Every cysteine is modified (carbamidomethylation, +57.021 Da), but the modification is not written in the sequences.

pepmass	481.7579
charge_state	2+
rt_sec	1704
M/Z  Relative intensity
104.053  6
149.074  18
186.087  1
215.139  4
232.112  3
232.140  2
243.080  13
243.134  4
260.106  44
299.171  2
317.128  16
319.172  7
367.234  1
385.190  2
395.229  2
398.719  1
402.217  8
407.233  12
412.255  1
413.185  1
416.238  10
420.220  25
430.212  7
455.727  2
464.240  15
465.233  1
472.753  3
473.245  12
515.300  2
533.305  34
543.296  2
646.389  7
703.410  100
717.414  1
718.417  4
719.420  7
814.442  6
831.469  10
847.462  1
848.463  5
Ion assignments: 232.140 [y2 +GR] | 319.172 [y3 +S] | 420.220 [y4 +T] | 533.305 [y5 +L] | 646.389 [y6 +L] | 703.410 [y7 +G] | 831.469 [y8 +Q] | 416.238 [y8++] | 260.106 [b2 +MQ] | 317.128 [b3 +G] | 430.212 [b4 +L] | 543.296 [b5 +L] | 814.442 [y8-NH3] | 407.233 [y8-H2O++] | 243.080 [b2-NH3] | 413.185 [b4-NH3] | 232.112 [a2] | 402.217 [a4] | 515.300 [a5] | 472.753 [parent-H2O++] | 473.245 [parent-NH3++] | 186.087 [internal QG] | 215.139 [internal LT] | 299.171 [internal QGL] | 412.255 [internal QGLL] | 104.053 [M immonium]
Best candidate: MQGLLTSGR (99%)
PTMs: none | Elemental formula: C39H71N13O13S | Mass error: -0.3 ppm | Explained intensity: 84% | Cleavages seen: 7 of 8 | Measured neutral mass: 961.501 Da | Order not fixed by the main ion series: G8-R9

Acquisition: Conditions of this sample: run type: standard. Fragmentation type: HCD. No biological sample was used; the peptides were synthesised.